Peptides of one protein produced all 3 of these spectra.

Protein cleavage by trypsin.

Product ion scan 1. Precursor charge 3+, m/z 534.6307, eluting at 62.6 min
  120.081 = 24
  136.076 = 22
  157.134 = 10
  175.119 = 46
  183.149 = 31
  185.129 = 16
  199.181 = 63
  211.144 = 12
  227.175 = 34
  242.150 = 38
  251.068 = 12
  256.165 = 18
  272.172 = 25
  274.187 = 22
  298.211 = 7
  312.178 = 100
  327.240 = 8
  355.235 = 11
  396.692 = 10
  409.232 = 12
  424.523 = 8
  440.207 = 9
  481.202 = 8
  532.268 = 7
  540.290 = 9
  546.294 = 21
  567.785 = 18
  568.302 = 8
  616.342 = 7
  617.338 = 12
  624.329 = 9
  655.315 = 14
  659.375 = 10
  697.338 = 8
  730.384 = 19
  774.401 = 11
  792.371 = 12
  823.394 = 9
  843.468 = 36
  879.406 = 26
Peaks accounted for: 175.119 (y1), 242.150 (b3), 256.165 (internal IAA), 298.211 (internal LIA), 312.178 (y2), 327.240 (a4), 355.235 (b4), 396.692 (y6++), 440.207 (y7++), 481.202 (internal HDLD), 532.268 (y9++), 540.290 (y4), 567.785 (y10++), 624.329 (y11++), 655.315 (y5), 792.371 (y6), 879.406 (y7)
Candidate peptides:
  AGILIAALSHDLDHR (near certain, 99%)

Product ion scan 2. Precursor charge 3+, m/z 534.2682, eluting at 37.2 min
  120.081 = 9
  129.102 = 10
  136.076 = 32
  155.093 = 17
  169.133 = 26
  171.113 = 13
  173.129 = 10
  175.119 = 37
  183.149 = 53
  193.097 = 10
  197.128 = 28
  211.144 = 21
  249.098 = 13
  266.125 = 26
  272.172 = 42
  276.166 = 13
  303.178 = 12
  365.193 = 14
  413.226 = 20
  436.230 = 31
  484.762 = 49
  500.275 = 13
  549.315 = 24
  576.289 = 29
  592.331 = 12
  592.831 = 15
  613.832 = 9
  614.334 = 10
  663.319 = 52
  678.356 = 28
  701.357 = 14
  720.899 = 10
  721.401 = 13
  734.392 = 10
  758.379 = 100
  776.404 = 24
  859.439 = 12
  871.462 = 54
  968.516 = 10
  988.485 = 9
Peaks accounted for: 136.076 (immonium Y), 175.119 (y1), 249.098 (b2-NH3), 266.125 (b2), 276.166 (y2), 365.193 (b3), 413.226 (y3), 436.230 (b4), 549.315 (b5), 576.289 (y4), 663.319 (y5), 678.356 (b6), 776.404 (y6), 859.439 (y7-CH4SO), 988.485 (y8-CH4SO)
Candidate peptides:
  HQVALEM[+15.9949]LSYHTR (near certain, 99%)

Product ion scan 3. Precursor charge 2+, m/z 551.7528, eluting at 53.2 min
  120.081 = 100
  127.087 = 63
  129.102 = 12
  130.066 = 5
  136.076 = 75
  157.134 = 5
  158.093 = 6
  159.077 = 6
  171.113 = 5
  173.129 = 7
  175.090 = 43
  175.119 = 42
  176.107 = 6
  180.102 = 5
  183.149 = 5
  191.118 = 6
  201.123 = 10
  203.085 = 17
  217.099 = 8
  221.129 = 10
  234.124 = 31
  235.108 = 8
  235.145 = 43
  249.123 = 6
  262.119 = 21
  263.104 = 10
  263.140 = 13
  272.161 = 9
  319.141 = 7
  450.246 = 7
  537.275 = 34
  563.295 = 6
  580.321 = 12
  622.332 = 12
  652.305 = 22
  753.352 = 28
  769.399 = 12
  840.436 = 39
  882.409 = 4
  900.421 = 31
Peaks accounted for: 120.081 (immonium F), 158.093 (y1-NH3), 175.090 (a2), 175.119 (y1), 203.085 (b2), 221.129 (internal FT-CO), 249.123 (internal FT), 450.246 (y4), 537.275 (y5), 652.305 (y6), 753.352 (y7), 882.409 (y8-H2O), 900.421 (y8)
Candidate peptides:
  AMFTDSGFAR (near certain, 99%)

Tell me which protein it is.
Phosphodiesterase (PTSG_11971, F2U4B8, Salpingoeca rosetta).

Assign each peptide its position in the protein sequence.
HQVALEMLSYHTR (275-287), AMFTDSGFAR (330-339), AGILIAALSHDLDHR (396-410).

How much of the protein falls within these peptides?
38 of 651 residues; coverage 6%.